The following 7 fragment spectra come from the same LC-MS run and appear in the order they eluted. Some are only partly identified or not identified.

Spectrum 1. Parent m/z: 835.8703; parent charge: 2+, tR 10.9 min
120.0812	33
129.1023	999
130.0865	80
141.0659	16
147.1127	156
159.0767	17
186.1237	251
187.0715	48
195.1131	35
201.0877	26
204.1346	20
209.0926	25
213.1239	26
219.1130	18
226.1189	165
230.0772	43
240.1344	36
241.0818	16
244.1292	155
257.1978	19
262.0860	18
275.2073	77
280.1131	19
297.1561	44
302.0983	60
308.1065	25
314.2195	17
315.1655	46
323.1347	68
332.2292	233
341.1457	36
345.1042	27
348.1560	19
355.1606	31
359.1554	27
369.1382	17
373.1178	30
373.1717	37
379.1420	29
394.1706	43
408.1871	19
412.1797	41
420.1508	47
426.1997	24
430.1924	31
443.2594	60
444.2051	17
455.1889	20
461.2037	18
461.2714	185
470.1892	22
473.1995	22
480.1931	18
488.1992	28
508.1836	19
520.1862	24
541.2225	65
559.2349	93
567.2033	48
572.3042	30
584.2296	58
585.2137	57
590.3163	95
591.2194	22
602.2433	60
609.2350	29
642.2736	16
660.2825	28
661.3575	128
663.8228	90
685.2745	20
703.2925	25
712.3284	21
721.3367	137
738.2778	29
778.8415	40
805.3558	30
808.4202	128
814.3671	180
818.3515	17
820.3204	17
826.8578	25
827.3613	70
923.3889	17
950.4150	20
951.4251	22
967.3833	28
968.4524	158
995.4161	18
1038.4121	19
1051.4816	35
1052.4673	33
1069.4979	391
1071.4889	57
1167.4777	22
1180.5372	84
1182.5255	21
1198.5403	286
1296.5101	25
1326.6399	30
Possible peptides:
#1 (+43.01)-ADDKETC(+57.02)FAEEGKK (0.90)
Elemental formula: C68H107N19O28S
Precursor error: +0.4 ppm
Cleavages seen: 13 of 13
Protein: Albumin (ALB, P02768)
Precursor neutral mass: 1669.726 Da
Marked peaks:
m/z 129.1023: y(1)-H2O
m/z 1069.4979: y(9)
m/z 1198.5403: y(10)
m/z 186.1237: internal GK
m/z 332.2292: y(3)
m/z 461.2714: y(4)
m/z 968.4524: y(8)
m/z 147.1127: y(1)
m/z 244.1292: internal DK
m/z 721.3367: y(12)(2+)
m/z 661.3575: y(6)
m/z 808.4202: y(7)
m/z 590.3163: y(5)
m/z 663.8228: y(11)(2+)
m/z 1180.5372: y(10)-H2O
m/z 130.0865: y(1)-NH3
m/z 275.2073: y(2)
m/z 827.3613: p-NH3(2+)
m/z 541.2225: b(9)(2+)
m/z 443.2594: y(4)-H2O
m/z 602.2433: b(5)
m/z 584.2296: b(5)-H2O
m/z 585.2137: b(5)-NH3
m/z 187.0715: internal EG
m/z 315.1655: internal EGK
m/z 297.1561: internal EGK-H2O
m/z 230.0772: b(2)
m/z 778.8415: y(13)(2+)
m/z 373.1717: internal DKE
m/z 1051.4816: y(9)-H2O
m/z 120.0812: immonium F
m/z 1052.4673: y(9)-NH3
m/z 355.1606: internal DKE-H2O
m/z 572.3042: y(5)-H2O
m/z 1326.6399: y(11)
m/z 379.1420: internal C(+57.02)FA
m/z 488.1992: internal DDKE
m/z 345.1042: b(3)
m/z 359.1554: internal DDK
m/z 201.0877: internal AE
m/z 308.1065: internal C(+57.02)F
m/z 826.8578: p-H2O(2+)
m/z 703.2925: b(6)
m/z 473.1995: b(4)
m/z 951.4251: y(8)-NH3
m/z 712.3284: y(12)-H2O(2+)
m/z 685.2745: b(6)-H2O
m/z 455.1889: b(4)-H2O
m/z 348.1560: internal FAE
m/z 257.1978: y(2)-H2O
m/z 280.1131: internal C(+57.02)F-CO
m/z 508.1836: internal C(+57.02)FAE
m/z 262.0860: internal TC(+57.02)
m/z 480.1931: internal TC(+57.02)FA
m/z 219.1130: internal FA
m/z 159.0767: internal EG-CO
m/z 314.2195: y(3)-H2O

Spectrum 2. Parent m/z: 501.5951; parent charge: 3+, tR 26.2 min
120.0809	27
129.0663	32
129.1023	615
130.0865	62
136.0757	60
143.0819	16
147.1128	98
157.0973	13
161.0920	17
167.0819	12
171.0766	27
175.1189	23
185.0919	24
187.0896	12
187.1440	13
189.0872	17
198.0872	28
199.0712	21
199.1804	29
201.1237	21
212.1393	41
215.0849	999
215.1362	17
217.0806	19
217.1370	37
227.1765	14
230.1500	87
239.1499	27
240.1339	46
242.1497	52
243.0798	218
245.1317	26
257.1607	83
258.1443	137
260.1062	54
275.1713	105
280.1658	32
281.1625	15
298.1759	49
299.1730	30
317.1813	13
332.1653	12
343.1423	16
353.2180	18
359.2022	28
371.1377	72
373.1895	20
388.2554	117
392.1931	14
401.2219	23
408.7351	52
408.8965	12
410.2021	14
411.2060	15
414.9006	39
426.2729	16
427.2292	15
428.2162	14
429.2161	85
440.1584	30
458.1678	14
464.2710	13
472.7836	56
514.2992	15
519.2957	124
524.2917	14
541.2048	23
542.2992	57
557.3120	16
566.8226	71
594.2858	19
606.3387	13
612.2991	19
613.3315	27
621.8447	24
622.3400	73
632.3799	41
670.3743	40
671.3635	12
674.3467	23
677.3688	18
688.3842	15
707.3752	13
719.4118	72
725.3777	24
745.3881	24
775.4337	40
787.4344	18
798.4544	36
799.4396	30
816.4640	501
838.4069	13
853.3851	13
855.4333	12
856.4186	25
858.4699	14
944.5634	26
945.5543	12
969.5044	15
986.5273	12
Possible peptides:
#1 C(+39.99)VQSTKPSLMIQK (0.75)
Precursor neutral mass: 1501.763 Da
Marked peaks:
m/z 215.0849: a(2)
m/z 129.1023: y(1)-H2O
m/z 816.4640: y(7)
m/z 243.0798: b(2)
m/z 258.1443: y(2)-NH3
m/z 519.2957: y(4)
m/z 388.2554: y(3)
m/z 275.1713: y(2)
m/z 147.1128: y(1)
m/z 230.1500: internal TK
m/z 429.2161: internal PSLM
m/z 257.1607: y(2)-H2O
m/z 622.3400: y(11)-NH3(2+)
m/z 371.1377: b(3)
m/z 719.4118: y(6)
m/z 566.8226: y(10)(2+)
m/z 130.0865: y(1)-NH3
m/z 542.2992: internal PSLMI
m/z 472.7836: y(8)(2+)
m/z 408.7351: y(7)(2+)
m/z 242.1497: internal IQ
m/z 298.1759: internal PSL
m/z 212.1393: internal TK-H2O
m/z 632.3799: y(5)
m/z 217.1370: internal LM-CO
m/z 798.4544: y(7)-H2O
m/z 280.1658: internal PSL-H2O
m/z 799.4396: y(7)-NH3
m/z 299.1730: internal STK-H2O
m/z 440.1584: b(4)-H2O
m/z 171.0766: internal ST-H2O
m/z 944.5634: y(8)
m/z 245.1317: internal LM
m/z 621.8447: y(11)-H2O(2+)
m/z 185.0919: internal PS
m/z 541.2048: b(5)-H2O
m/z 201.1237: internal SL
m/z 373.1895: internal MIQ
m/z 161.0920: internal ST-CO
m/z 189.0872: internal ST
m/z 343.1423: a(3)
m/z 426.2729: internal KPSL
m/z 514.2992: y(9)-H2O(2+)
m/z 458.1678: b(4)
m/z 853.3851: b(8)-H2O
m/z 317.1813: internal STK
m/z 464.2710: y(8)-NH3(2+)
m/z 157.0973: internal PS-CO
m/z 167.0819: internal PS-H2O
m/z 332.1653: internal SLM

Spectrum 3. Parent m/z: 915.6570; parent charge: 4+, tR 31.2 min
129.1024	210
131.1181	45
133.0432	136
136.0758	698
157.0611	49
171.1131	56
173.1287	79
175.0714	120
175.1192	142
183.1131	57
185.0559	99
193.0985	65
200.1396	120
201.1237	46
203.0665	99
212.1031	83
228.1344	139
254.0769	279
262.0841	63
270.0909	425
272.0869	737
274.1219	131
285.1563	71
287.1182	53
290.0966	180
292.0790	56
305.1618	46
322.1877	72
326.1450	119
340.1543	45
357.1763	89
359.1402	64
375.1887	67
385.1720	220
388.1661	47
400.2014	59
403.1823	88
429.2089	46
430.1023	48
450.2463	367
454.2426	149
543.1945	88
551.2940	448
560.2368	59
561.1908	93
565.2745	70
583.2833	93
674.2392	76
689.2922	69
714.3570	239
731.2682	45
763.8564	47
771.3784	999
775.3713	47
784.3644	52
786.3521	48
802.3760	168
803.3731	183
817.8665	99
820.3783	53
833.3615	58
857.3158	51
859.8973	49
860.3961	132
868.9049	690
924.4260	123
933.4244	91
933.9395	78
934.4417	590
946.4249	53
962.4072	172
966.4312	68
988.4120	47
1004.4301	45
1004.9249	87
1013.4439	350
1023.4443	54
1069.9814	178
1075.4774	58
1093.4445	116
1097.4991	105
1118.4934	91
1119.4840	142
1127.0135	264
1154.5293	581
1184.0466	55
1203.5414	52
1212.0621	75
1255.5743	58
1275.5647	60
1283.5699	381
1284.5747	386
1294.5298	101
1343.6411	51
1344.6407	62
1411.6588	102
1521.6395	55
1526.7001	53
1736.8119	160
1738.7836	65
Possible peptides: unidentified
Precursor neutral mass: 3658.599 Da

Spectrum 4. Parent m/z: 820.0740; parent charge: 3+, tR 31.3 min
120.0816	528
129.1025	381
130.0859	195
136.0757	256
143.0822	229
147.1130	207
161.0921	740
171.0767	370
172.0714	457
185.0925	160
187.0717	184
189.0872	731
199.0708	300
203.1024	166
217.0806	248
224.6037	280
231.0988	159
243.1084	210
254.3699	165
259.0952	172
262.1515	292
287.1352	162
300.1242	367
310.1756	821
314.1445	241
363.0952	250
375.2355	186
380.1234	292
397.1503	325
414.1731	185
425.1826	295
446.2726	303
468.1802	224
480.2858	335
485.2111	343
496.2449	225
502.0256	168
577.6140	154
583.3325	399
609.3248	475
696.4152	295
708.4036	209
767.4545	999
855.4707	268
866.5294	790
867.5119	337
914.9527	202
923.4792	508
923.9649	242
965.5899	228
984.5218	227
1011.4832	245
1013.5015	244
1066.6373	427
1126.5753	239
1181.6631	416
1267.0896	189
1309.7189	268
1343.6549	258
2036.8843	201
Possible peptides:
#1 (+43.01)-QQNAQGGFSSTQDTVVALHALSR (0.90)
Elemental formula: C102H164N34O37
Precursor error: +0.2 ppm
Cleavages seen: 15 of 22
Protein: Pregnancy zone protein (PZP, P20742)
Precursor neutral mass: 2457.200 Da
Marked peaks:
m/z 767.4545: y(7)
m/z 866.5294: y(8)
m/z 120.0816: immonium F
m/z 923.4792: y(18)(2+)
m/z 172.0714: b(1)
m/z 1066.6373: y(10)
m/z 1181.6631: y(11)
m/z 583.3325: y(5)
m/z 485.2111: b(4)
m/z 397.1503: b(3)-NH3
m/z 446.2726: y(4)
m/z 696.4152: y(6)
m/z 262.1515: y(2)
m/z 1309.7189: y(12)
m/z 314.1445: internal QNA
m/z 965.5899: y(9)
m/z 468.1802: b(4)-NH3
m/z 243.1084: internal QGG
m/z 375.2355: y(3)
m/z 414.1731: b(3)

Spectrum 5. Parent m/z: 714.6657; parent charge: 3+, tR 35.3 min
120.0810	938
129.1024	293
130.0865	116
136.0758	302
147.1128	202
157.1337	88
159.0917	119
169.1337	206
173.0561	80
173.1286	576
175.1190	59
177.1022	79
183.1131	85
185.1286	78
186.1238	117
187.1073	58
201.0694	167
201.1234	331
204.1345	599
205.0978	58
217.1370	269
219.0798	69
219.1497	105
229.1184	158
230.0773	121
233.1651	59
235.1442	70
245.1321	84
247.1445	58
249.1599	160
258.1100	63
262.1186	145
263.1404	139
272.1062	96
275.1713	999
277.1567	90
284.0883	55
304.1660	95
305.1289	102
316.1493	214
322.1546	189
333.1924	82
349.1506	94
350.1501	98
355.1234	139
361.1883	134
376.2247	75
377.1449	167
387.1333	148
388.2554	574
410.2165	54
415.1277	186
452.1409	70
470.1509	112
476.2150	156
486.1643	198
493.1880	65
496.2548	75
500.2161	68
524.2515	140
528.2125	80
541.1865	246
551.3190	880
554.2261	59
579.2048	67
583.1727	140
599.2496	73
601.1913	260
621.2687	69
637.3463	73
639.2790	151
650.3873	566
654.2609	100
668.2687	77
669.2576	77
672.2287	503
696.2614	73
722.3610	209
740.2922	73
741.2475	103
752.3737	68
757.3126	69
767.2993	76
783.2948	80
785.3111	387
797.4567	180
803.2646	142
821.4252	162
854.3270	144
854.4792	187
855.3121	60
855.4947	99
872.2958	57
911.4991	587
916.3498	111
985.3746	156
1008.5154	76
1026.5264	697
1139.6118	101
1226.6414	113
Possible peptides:
#1 IMN(-17.03)GEADAMSLDGGFVYIAGK (0.70)
Precursor neutral mass: 2140.975 Da
Marked peaks:
m/z 275.1713: y(3)
m/z 120.0810: immonium F
m/z 551.3190: y(5)
m/z 1026.5264: y(10)
m/z 204.1345: y(2)
m/z 911.4991: y(9)
m/z 173.1286: internal SL-CO
m/z 388.2554: y(4)
m/z 650.3873: y(6)
m/z 785.3111: b(8)
m/z 201.1234: internal SL
m/z 136.0758: immonium Y
m/z 129.1024: y(1)-H2O
m/z 217.1370: a(2)
m/z 316.1493: internal SLD
m/z 147.1128: y(1)
m/z 854.4792: y(8)
m/z 415.1277: internal MN(-17.03)GE
m/z 797.4567: y(7)
m/z 377.1449: internal DGGF
m/z 201.0694: internal MS-H2O
m/z 249.1599: internal YI-CO
m/z 229.1184: internal LD
m/z 985.3746: b(10)-H2O
m/z 262.1186: internal GGF
m/z 263.1404: internal VY
m/z 355.1234: internal N(-17.03)GEA
m/z 361.1883: internal GGFV
m/z 230.0773: internal DGG
m/z 186.1238: y(2)-H2O
m/z 130.0865: y(1)-NH3
m/z 1226.6414: y(12)
m/z 916.3498: b(9)
m/z 219.1497: internal FV-CO
m/z 1139.6118: y(11)
m/z 304.1660: internal GFV
m/z 277.1567: internal YI
m/z 157.1337: internal IA-CO
m/z 183.1131: internal SL-H2O
m/z 245.1321: b(2)
m/z 528.2125: b(5)
m/z 173.0561: internal DG
m/z 177.1022: internal GF-CO
m/z 185.1286: internal IA
m/z 1008.5154: y(10)-H2O
m/z 767.2993: b(8)-H2O
m/z 376.2247: internal VYI
m/z 599.2496: b(6)
m/z 696.2614: b(7)-H2O
m/z 235.1442: internal VY-CO
m/z 219.0798: internal MS
m/z 500.2161: a(5)
m/z 258.1100: internal GEA
m/z 247.1445: internal FV
m/z 205.0978: internal GF
m/z 187.1073: y(2)-NH3
m/z 284.0883: internal N(-17.03)GE

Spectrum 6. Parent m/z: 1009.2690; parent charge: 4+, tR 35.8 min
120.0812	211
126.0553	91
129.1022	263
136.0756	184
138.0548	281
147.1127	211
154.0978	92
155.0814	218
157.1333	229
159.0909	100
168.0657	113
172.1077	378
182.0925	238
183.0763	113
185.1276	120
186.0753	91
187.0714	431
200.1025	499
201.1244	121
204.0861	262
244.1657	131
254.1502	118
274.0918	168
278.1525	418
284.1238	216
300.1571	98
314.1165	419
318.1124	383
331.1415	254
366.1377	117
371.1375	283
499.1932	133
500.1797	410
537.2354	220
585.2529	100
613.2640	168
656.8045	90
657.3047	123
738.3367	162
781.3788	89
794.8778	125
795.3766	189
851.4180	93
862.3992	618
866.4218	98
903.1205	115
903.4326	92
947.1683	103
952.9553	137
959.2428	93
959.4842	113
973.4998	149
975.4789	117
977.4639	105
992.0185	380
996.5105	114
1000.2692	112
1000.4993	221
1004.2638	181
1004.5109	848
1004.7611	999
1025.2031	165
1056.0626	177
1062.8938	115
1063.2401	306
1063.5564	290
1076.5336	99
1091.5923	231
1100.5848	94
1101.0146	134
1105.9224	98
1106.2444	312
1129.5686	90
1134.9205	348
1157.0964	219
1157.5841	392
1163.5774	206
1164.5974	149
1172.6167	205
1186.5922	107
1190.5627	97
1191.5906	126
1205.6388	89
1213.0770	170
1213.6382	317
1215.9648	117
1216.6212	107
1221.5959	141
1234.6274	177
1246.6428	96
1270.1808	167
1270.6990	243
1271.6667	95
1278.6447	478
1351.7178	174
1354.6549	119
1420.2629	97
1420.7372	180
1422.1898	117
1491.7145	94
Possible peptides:
#1 QAMGELSELSFHYLIMAKGVIVRSGTHTLPVESGDMK with an M+2 precursor (0.99)
Elemental formula: C177H287N47O54S3
Cleavages seen: 21 of 36
Protein: Pregnancy zone protein (PZP, P20742)
Precursor neutral mass: 4033.047 Da (M+2 peak)
Marked peaks:
m/z 1004.7611: p-NH3(4+) iso1
m/z 1004.5109: p-NH3(4+)
m/z 862.3992: y(8)
m/z 200.1025: b(2)
m/z 187.0714: internal GE
m/z 314.1165: b(3)-NH3
m/z 278.1525: y(2)
m/z 500.1797: b(5)-NH3
m/z 318.1124: internal MGE
m/z 992.0185: y(19)(2+)
m/z 172.1077: a(2)
m/z 1134.9205: y(31)(3+)
m/z 1213.6382: y(23)(2+)
m/z 371.1375: b(4)-NH3
m/z 129.1022: y(1)-H2O
m/z 331.1415: b(3)
m/z 182.0925: b(2)-H2O
m/z 1091.5923: y(21)(2+)
m/z 537.2354: y(5)
m/z 1157.0964: y(22)(2+)
m/z 147.1127: y(1)
m/z 120.0812: immonium F
m/z 1172.6167: y(32)(3+)
m/z 795.3766: b(14)-NH3(2+)
m/z 136.0756: immonium Y
m/z 1004.2638: p-H2O(4+)
m/z 1234.6274: y(34)(3+)
m/z 1056.0626: y(20)(2+)
m/z 1351.7178: y(25)(2+)
m/z 613.2640: b(6)-NH3
m/z 1270.1808: y(24)(2+)
m/z 1025.2031: y(28)(3+)
m/z 738.3367: b(13)-H2O(2+)
m/z 952.9553: b(17)-NH3(2+)
m/z 499.1932: b(5)-H2O
m/z 794.8778: b(14)-H2O(2+)
m/z 657.3047: b(12)-H2O(2+) iso1
m/z 201.1244: internal LS
m/z 975.4789: y(9)
m/z 1062.8938: y(29)(3+)
m/z 183.0763: b(2)-NH3
m/z 947.1683: y(26)(3+)
m/z 585.2529: internal PVESGD
m/z 1076.5336: y(10)
m/z 1105.9224: y(30)(3+)
m/z 300.1571: internal GEL
m/z 1420.2629: y(26)(2+)
m/z 851.4180: b(15)-H2O(2+)
m/z 656.8045: b(12)-H2O(2+)

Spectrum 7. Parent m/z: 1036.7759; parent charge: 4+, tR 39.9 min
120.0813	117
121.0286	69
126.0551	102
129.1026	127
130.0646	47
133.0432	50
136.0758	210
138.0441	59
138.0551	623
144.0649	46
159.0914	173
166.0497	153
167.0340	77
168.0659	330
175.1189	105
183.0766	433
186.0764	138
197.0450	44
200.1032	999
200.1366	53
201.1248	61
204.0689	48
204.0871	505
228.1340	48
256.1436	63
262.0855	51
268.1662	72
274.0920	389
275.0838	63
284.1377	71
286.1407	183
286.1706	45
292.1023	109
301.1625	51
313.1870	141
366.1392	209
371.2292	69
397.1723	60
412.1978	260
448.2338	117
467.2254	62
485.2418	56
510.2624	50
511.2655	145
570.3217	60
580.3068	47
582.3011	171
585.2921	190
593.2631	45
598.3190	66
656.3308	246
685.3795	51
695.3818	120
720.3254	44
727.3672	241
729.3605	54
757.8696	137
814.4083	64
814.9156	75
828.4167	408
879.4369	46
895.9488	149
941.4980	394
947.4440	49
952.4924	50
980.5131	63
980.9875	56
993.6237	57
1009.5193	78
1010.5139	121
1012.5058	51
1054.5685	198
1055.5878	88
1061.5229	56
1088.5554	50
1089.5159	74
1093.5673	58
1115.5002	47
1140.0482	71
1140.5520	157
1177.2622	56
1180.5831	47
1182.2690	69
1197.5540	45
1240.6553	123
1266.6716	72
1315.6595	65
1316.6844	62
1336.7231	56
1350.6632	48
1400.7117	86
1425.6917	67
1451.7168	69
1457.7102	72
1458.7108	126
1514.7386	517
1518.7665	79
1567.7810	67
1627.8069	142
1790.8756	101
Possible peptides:
#1 AQLGDLPWQVAIKDASGITC(+57.02)GGIYIGGC(+57.02)WILTAAHC(+57.02)LR with an M+2 precursor (0.98)
Elemental formula: C184H289N51O52S3
Cleavages seen: 25 of 37
Protein: Complement factor I (CFI, P05156)
Precursor neutral mass: 4143.074 Da (M+2 peak)
Marked peaks:
m/z 200.1032: b(2)
m/z 1514.7386: y(13)
m/z 183.0766: b(2)-NH3
m/z 828.4167: y(7)
m/z 941.4980: y(8)
m/z 412.1978: internal PWQ
m/z 656.3308: y(5)
m/z 727.3672: y(6)
m/z 136.0758: immonium Y
m/z 1054.5685: y(9)
m/z 585.2921: y(4)
m/z 286.1407: internal LGD
m/z 159.0914: immonium W
m/z 582.3011: internal PWQVA
m/z 1140.5520: y(20)(2+) iso1
m/z 895.9488: y(15)(2+)
m/z 511.2655: internal PWQV
m/z 1627.8069: y(14)
m/z 313.1870: b(3)
m/z 757.8696: y(13)(2+)
m/z 1458.7108: y(12) iso1
m/z 1240.6553: y(10)
m/z 1010.5139: b(9) iso1
m/z 695.3818: b(7)
m/z 448.2338: y(3)
m/z 175.1189: y(1)
m/z 1790.8756: y(15)
m/z 1400.7117: y(11)
m/z 1009.5193: b(9)
m/z 814.9156: y(14)(2+) iso1
m/z 1089.5159: y(19)(2+)
m/z 1457.7102: y(12)
m/z 1140.0482: y(20)(2+)
m/z 284.1377: internal PW
m/z 1451.7168: b(28)(2+)
m/z 1182.2690: y(32)(3+)
m/z 1425.6917: y(26)(2+)
m/z 598.3190: b(6)
m/z 814.4083: y(14)(2+)
m/z 256.1436: internal PW-CO
m/z 467.2254: b(5)-H2O
m/z 570.3217: a(6)
m/z 980.9875: y(17)(2+)
m/z 485.2418: b(5)
m/z 729.3605: y(12)(2+)
m/z 262.0855: internal TC(+57.02)
m/z 133.0432: immonium C(cam)
m/z 952.4924: y(16)(2+)
m/z 228.1340: internal QV
m/z 580.3068: b(6)-H2O

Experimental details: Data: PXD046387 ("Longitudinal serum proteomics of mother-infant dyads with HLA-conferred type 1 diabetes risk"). The sample material stems from Homo sapiens. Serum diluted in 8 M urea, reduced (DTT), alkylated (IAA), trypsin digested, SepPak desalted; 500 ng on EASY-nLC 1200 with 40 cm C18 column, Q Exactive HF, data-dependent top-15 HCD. Conditions of this sample: material: serum; clinical group: HLA-conferred type 1 diabetes risk; time: time of delivery. Protein cleavage by trypsin. MS/MS on Q Exactive HF, fragmentation by HCD.